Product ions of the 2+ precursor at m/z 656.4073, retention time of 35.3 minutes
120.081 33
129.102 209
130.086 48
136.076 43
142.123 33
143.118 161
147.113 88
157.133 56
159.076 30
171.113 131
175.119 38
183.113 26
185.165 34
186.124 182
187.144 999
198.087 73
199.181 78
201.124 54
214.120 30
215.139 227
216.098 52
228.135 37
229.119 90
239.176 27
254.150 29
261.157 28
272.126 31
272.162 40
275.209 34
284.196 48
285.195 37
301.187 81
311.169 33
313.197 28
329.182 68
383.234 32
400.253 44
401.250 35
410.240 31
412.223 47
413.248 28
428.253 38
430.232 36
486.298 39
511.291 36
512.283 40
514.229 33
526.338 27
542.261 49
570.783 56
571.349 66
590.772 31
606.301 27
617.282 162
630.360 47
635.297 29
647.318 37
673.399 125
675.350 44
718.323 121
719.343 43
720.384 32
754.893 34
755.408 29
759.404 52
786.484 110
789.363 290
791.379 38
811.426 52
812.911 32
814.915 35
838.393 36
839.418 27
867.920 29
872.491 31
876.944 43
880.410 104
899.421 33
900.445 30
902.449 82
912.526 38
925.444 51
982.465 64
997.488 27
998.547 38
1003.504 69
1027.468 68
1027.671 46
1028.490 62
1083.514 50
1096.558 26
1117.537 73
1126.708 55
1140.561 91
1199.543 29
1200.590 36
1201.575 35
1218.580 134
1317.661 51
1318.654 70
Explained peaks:
m/z 175.119: y1
m/z 673.399: y7
m/z 786.484: y8
m/z 1126.708: y11
m/z 186.124: b2
m/z 285.195: b3
m/z 413.248: b4
m/z 526.338: b5
m/z 383.234: b8-H2O²⁺
Ranked matches: {"GKVQLLGSGAILR": 0.90}
Modifications: none; Chemical formula: C58H106N18O16; Precursor mass error: -2.6 ppm; Share of listed intensity explained: 9%; Order not fixed by the main ion series: G1-K2, G7-L12

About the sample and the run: The proteins had been digested by trypsin. Mass spectrometer LTQ Orbitrap Elite, fragmentation HCD.